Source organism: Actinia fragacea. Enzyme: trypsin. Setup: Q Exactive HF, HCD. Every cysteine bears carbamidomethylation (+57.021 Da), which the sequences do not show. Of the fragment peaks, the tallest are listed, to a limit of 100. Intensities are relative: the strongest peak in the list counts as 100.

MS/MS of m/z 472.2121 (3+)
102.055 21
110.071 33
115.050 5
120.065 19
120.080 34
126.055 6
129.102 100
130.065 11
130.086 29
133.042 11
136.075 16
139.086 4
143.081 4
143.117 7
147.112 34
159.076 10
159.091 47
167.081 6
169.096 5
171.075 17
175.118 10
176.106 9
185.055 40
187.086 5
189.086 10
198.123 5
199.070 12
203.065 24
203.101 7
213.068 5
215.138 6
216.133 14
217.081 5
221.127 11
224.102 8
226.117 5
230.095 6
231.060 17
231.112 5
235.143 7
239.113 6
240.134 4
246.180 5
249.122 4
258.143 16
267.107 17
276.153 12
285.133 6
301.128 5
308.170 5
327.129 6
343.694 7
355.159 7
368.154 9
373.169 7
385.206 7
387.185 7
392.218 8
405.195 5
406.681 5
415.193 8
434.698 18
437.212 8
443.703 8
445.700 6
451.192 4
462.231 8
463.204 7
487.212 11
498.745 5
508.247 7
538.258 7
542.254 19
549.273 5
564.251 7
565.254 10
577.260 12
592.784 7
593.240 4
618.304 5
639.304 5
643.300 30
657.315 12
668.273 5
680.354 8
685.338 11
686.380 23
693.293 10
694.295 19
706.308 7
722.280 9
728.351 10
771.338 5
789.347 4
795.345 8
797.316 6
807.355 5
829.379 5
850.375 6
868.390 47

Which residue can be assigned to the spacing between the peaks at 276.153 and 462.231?
The distance between the peaks is 186.078, which fits the residue mass of tryptophan (W), 186.079.

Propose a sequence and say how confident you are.
  DDTSKPGHDWEK [high]

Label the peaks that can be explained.
* 147.112 = y1+
* 276.153 = y2+
* 462.231 = y3+
* 577.260 = y4+
* 771.338 = y6+
* 868.390 = y7+
* 434.698 = y7++
* 498.745 = y8++
* 592.784 = y10++
* 231.060 = b2+
* 129.102 = y1-H2O+
* 130.086 = y1-NH3+
* 258.143 = y2-H2O+
* 850.375 = y7-H2O+
* 203.065 = a2+
* 593.240 = PGHDW internal
* 722.280 = PGHDWE internal
* 102.055 = E immonium
* 110.071 = H immonium
* 159.091 = W immonium

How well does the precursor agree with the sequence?
Expected m/z 472.2126; deviation -1.1 ppm.

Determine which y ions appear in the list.
y1, y2, y3, y4, y6, y7, y8 and y10.

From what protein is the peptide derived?
Clathrin light chain (LOC116291956, A0A6P8HQW3, Actinia tenebrosa), residues 154 to 165.